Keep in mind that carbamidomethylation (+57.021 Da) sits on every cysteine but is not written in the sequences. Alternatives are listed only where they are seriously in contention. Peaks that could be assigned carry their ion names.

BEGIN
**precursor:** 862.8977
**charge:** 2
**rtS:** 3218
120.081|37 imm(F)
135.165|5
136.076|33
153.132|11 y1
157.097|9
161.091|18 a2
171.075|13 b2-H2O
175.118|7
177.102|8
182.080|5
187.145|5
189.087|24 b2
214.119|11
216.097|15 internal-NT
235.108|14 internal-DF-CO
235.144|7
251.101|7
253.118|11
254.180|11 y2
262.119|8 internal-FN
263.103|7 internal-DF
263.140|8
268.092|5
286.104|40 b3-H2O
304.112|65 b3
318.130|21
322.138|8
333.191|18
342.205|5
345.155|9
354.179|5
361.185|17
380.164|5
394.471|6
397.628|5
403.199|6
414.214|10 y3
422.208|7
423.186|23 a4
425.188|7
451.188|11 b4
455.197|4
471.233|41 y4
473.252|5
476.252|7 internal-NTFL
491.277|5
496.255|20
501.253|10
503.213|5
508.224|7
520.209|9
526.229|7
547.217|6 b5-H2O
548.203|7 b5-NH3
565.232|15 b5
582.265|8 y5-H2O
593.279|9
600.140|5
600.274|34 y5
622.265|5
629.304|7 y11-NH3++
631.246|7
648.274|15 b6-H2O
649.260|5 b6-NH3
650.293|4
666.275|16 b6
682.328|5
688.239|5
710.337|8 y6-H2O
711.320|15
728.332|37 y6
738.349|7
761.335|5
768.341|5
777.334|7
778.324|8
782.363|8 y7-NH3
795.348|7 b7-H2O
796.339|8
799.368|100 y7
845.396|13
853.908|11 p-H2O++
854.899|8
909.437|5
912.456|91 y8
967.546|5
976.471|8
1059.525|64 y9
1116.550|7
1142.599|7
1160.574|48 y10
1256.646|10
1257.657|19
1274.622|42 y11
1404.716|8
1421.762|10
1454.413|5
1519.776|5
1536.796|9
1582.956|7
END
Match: TSDFNTFLAQEGCTK[Label:13C(6)]
P(correct): 0.99
Other possibilities: none close
Elemental formula: C67[13C]6H111N19O27S; From protein: Cysteine and histidine-rich domain-containing protein 1 (CHORDC1, Q9UHD1)

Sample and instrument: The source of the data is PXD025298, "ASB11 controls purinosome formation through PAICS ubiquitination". Sample species: Homo sapiens. The sample: material: kidney cells; treatment: proteasome inhibitor MG132; dose: 1 mM; time: 16 hours; medium: SILAC DMEM with 10% dialyzed fetal bovine serum; extract: K-ε-GG ubiquitin remnant peptide enrichment; method: SILAC (heavy Arg10/Lys6 vs light), Orbitrap Elite; silac mix: ASB11 overexpression (heavy) vs empty vector (light). Digestion was done with trypsin. The spectra were recorded with HCD fragmentation.